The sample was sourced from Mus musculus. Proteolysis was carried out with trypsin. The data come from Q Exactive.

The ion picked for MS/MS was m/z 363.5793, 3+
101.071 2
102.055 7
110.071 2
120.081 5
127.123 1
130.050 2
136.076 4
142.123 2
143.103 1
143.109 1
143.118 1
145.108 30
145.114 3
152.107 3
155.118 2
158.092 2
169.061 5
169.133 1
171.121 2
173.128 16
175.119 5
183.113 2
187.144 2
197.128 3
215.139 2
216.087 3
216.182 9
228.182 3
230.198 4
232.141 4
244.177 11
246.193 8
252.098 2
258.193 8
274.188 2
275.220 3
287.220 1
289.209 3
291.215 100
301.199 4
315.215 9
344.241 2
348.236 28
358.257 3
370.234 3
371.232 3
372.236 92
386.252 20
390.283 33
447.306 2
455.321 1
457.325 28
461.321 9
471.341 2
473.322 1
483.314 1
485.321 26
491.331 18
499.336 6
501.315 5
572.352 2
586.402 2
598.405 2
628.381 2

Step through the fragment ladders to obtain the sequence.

A neutral mass of 1087.716 Da follows from the precursor at m/z 363.5793 with charge 3+.

y ions in order from the C-terminus, measured from water plus a proton (19.018):
y1 291.215: +272.197 = K(+144.10)
y2 390.283: +99.068 = V
y3 491.331: +101.048 = T
What remains between the final y ion and the whole peptide (MH+)? 597.39 = a stretch of undetermined residues

b ladder, starting at 1.007 for a proton, read from the N-terminus:
b1 244.177: +243.170 = V with the terminal +144.10
b2 315.215: +71.038 = A
b3 372.236: +57.021 = G
b4 485.321: +113.085 = L/I
b5 598.405: +113.084 = L/I
What is left from the last b ion to MH+ less water: 472.31 = a stretch of undetermined residues

The matched peptide is (+144.10)-VAGILTVK(+144.10), calculated mass 1087.721 Da. The masses do not tell L from I, so that choice is not read from the ladders.

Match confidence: very high
Assignments: 145.108 -> cleaved tag; 187.144 -> internal-LT-CO; 197.128 -> internal-LT-H2O; 215.139 -> internal-LT; 216.182 -> a1; 244.177 -> b1; 274.188 -> y1-NH3; 287.220 -> a2; 291.215 -> y1; 315.215 -> b2; 344.241 -> a3; 372.236 -> b3; 390.283 -> y2; 457.325 -> a4; 473.322 -> y3-H2O; 485.321 -> b4; 491.331 -> y3; 586.402 -> y4-H2O; 598.405 -> b5